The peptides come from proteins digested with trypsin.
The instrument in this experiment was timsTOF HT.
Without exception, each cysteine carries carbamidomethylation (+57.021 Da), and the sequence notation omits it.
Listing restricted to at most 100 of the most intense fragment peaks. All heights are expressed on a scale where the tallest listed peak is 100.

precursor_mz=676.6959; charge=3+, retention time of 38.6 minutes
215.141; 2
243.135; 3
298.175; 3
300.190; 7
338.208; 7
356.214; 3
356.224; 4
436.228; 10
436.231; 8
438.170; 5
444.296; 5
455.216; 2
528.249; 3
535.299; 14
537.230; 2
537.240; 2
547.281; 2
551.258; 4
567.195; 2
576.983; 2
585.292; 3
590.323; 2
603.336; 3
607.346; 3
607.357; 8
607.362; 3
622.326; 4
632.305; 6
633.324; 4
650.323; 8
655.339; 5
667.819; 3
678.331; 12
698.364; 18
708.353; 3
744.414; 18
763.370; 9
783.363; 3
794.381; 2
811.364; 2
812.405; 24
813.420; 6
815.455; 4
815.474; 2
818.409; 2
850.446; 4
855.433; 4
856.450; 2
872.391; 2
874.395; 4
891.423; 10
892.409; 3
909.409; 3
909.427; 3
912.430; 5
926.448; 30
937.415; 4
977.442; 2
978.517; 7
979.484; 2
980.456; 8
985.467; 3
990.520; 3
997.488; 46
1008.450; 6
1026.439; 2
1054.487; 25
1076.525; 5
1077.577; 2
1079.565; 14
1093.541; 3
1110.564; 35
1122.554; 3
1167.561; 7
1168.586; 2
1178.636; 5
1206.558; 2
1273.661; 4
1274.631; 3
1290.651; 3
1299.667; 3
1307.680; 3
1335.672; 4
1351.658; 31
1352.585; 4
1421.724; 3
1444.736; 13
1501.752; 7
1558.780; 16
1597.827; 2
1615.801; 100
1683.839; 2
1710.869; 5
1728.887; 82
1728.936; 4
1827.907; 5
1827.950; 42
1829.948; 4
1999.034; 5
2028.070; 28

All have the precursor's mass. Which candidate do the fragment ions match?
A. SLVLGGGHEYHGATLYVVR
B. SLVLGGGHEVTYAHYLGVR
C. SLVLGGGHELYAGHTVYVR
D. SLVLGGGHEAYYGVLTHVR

Answer: B

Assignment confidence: confident, 99%
Fragment assignments:
mz,ion
444.296,y4
607.357,y5
744.414,y6
815.455,y7
978.517,y8
1079.565,y9
1178.636,y10
1307.680,y11
1444.736,y12
1501.752,y13
1558.780,y14
1615.801,y15
1728.887,y16
1827.950,y17
300.190,b3
850.446,b9
1421.724,b14
1290.651,y11-NH3
1710.869,y16-H2O
2028.070,precursor
Probable co-eluting peptide: EILANNYVFNR [z=2] - b2 243.135, y3 436.231, y4 535.299, b6 655.339, y5 698.364, y6 812.405, b7 818.409, y7 926.448, y8 997.488, y9 1110.564